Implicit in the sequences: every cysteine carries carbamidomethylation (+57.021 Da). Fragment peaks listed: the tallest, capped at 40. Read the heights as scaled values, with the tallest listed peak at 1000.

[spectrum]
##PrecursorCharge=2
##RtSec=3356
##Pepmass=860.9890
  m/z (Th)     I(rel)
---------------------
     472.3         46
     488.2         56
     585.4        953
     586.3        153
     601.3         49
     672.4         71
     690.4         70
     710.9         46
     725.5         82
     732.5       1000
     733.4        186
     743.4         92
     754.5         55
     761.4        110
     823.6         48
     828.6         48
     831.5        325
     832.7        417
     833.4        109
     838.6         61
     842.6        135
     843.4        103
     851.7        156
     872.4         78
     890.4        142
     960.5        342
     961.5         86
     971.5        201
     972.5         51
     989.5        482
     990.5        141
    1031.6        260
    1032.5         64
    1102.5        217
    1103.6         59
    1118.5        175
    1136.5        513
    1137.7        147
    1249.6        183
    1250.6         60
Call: ALSSLFAAEVFPTVIR
Match probability: 99%
PTMs: none | Elemental formula: C81H129N19O22 | Calculated mass: 1719.9560 Da | Cleavages seen: 9 of 15 | Precursor neutral mass: 1719.963 Da | Order not shown by the fragments: A1-S3, S4-L5, T13-R16
Ions assigned:
* 488.2 = y(4)
* 585.4 = y(5)
* 732.5 = y(6)
* 831.5 = y(7)
* 960.5 = y(8)
* 1031.6 = y(9)
* 1102.5 = y(10)
* 1249.6 = y(11)
* 725.5 = y(13) 2+
* 472.3 = b(5)
* 690.4 = b(7)
* 761.4 = b(8)
* 890.4 = b(9)
* 989.5 = b(10)
* 1136.5 = b(11)
* 601.3 = b(6)-H2O
* 672.4 = b(7)-H2O
* 743.4 = b(8)-H2O
* 872.4 = b(9)-H2O
* 971.5 = b(10)-H2O
* 1118.5 = b(11)-H2O
* 851.7 = prec-H2O 2+
* 586.3 = y(5) M+1
* 733.4 = y(6) M+1
* 961.5 = y(8) M+1
* 990.5 = b(10) M+1
* 1032.5 = y(9) M+1
* 1103.6 = y(10) M+1
* 1137.7 = b(11) M+1
* 1250.6 = y(11) M+1

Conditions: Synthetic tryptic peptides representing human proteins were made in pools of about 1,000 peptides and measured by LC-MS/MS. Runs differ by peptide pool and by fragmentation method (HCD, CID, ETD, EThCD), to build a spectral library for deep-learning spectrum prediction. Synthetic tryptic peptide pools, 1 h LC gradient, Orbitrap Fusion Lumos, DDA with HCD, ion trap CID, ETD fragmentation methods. Sample conditions: run type: standard; material: synthetic tryptic peptide pool. Acquired with CID fragmentation. Expect fragment mass errors of up to 0.5 m/z. Source: synthetic peptides.